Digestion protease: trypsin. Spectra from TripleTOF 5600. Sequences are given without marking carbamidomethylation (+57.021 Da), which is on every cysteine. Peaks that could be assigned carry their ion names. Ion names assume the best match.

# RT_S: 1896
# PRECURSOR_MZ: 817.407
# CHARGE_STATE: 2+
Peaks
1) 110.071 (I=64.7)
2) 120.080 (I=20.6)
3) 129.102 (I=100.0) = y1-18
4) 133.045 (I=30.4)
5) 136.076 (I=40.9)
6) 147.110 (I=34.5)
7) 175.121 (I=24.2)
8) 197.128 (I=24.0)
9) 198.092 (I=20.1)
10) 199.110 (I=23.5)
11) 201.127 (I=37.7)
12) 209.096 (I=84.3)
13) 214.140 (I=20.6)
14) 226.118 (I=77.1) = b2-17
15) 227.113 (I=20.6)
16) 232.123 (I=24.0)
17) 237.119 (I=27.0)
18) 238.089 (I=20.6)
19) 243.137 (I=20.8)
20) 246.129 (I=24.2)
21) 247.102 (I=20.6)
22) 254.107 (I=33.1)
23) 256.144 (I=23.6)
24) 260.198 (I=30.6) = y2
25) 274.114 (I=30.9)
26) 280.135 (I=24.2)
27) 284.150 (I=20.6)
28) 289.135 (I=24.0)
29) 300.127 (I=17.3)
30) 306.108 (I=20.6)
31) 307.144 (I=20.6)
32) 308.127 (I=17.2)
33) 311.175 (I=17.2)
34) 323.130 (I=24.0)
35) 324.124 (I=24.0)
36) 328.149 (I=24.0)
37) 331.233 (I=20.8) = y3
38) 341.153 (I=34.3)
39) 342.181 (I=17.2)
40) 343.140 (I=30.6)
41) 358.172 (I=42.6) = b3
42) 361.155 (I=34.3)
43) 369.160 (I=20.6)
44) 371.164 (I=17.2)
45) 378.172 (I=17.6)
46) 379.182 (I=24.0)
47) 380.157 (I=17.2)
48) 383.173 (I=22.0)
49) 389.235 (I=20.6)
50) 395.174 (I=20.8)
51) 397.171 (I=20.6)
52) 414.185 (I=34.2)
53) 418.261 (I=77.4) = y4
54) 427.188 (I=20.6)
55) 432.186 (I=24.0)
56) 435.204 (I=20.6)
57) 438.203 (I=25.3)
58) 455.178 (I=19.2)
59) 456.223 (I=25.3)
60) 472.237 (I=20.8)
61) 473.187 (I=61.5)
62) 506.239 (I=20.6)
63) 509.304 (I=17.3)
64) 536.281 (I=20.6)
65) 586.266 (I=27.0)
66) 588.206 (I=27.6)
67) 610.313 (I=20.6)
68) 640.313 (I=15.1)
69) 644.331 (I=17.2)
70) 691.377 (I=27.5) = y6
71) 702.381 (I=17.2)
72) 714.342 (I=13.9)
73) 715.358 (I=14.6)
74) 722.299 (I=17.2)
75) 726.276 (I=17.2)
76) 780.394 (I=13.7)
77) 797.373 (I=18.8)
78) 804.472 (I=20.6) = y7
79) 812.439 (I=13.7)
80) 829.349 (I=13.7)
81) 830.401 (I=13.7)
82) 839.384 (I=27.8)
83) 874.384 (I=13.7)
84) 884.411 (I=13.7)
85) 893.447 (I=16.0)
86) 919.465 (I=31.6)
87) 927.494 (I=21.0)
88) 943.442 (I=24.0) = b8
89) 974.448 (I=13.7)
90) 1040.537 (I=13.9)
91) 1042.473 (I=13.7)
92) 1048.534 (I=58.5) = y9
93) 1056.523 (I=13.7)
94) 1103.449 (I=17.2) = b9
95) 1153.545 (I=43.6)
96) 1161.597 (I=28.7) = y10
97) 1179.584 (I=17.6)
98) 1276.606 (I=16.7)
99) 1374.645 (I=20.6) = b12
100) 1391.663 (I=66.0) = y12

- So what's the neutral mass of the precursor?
  1632.799 Da, calculated as (m/z − 1.00728) × 2.

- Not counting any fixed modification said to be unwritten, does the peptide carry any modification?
  No, none.

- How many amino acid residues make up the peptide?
  Residue count: 14.

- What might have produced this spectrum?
  NKDDIEDICISAIK
Certainty: firm
Alternatives: none in contention

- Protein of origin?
  Dynein axonemal heavy chain 8 (DNAH8, G1T585), residues 1391 to 1404.

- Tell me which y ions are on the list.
  y2, y3, y4, y6, y7, y9, y10 and y12.